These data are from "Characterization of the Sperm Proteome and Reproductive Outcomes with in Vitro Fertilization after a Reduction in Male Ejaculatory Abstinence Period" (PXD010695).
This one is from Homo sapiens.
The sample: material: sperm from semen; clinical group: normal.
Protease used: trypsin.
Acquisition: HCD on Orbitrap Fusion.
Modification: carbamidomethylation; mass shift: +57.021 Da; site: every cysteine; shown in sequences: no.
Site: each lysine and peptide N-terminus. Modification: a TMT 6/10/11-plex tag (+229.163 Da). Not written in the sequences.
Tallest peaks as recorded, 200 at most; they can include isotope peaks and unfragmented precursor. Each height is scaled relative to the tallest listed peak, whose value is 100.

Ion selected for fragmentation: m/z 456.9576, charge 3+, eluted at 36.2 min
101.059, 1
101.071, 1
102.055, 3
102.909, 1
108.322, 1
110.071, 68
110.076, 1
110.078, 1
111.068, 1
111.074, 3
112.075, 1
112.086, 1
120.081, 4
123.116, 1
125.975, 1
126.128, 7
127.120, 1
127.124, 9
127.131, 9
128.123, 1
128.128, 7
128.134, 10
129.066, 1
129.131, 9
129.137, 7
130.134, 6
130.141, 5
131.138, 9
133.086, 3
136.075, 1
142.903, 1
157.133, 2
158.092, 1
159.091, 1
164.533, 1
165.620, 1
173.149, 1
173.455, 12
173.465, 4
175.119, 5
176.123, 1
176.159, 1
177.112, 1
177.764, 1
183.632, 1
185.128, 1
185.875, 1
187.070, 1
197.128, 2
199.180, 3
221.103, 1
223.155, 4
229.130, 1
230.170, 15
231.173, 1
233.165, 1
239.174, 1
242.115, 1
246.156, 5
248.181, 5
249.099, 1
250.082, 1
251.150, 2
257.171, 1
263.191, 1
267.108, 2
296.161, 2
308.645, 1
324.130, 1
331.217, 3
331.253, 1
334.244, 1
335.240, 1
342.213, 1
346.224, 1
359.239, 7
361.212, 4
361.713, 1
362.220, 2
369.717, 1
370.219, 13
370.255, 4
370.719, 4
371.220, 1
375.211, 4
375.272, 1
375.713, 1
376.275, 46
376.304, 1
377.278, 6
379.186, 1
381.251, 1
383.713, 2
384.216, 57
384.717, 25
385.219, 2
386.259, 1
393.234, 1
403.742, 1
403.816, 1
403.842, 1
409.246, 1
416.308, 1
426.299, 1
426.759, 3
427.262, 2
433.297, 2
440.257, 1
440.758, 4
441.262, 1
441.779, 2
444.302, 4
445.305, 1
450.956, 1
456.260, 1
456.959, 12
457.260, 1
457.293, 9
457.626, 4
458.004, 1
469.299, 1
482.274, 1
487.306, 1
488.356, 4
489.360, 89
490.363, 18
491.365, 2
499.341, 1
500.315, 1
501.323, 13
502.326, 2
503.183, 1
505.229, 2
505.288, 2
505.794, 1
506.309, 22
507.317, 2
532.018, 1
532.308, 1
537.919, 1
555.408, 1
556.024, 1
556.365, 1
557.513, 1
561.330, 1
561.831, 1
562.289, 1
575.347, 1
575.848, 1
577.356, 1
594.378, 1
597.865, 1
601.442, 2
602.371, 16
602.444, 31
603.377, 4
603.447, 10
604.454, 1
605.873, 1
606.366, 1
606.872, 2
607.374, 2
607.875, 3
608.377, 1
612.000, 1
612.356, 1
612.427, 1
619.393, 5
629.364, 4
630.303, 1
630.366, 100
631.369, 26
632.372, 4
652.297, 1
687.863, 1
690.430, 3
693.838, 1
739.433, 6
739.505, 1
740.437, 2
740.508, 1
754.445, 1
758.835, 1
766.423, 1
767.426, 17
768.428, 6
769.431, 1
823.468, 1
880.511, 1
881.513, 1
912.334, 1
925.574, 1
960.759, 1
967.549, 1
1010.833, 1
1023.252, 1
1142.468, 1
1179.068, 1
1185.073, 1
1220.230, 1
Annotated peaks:
| m/z | ion |
|---|---|
| 102.055 | imm. E |
| 110.071 | imm. H |
| 126.128 | reporter |
| 127.120 | reporter |
| 127.124 | reporter |
| 127.131 | reporter |
| 128.123 | reporter |
| 128.128 | reporter |
| 128.134 | reporter |
| 129.131 | reporter |
| 129.137 | reporter |
| 130.134 | reporter |
| 130.141 | reporter |
| 131.138 | reporter |
| 187.070 | internal GE |
| 223.155 | internal HI-CO |
| 230.170 | tag ion |
| 231.173 | tag ion isotope |
| 249.099 | internal EH-H2O |
| 251.150 | internal HI |
| 267.108 | internal EH |
| 324.130 | internal GEH |
| 331.217 | b1 |
| 370.255 | y4^2 |
| 375.211 | b5-H2O^2 |
| 375.713 | b5-H2O^2 isotope |
| 376.275 | y1 |
| 377.278 | y1 isotope |
| 384.216 | b5^2 |
| 384.717 | b5^2 isotope |
| 385.219 | b5^2 2nd isotope |
| 416.308 | a2 |
| 440.758 | b6^2 |
| 441.262 | b6^2 isotope |
| 444.302 | b2 |
| 445.305 | b2 isotope |
| 450.956 | parent-H2O^3 |
| 456.959 | parent^3 |
| 457.293 | parent^3 isotope |
| 457.626 | parent^3 2nd isotope |
| 489.360 | y2 |
| 490.363 | y2 isotope |
| 491.365 | y2 2nd isotope |
| 501.323 | b3 |
| 502.326 | b3 isotope |
| 602.371 | a4 |
| 602.444 | y3 |
| 603.377 | a4 isotope |
| 603.447 | y3 isotope |
| 604.454 | y3 2nd isotope |
| 612.356 | b4-H2O |
| 630.366 | b4 |
| 631.369 | b4 isotope |
| 632.372 | b4 2nd isotope |
| 739.433 | a5 |
| 739.505 | y4 |
| 740.437 | a5 isotope |
| 740.508 | y4 isotope |
| 767.426 | b5 |
| 768.428 | b5 isotope |
| 769.431 | b5 2nd isotope |
| 880.511 | b6 |
| 881.513 | b6 isotope |
| 925.574 | y6 |
Ranking:
1) TLGEHIIK (0.99)
Chemical formula: C57[13C]8H111N13[15N]2O16; Matched intensity: 76%; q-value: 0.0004; Source protein: A-kinase anchor protein 3 (AKAP3, O75969); Position in protein: 448-455; Taxon: Homo sapiens; Stretches of unproven order: none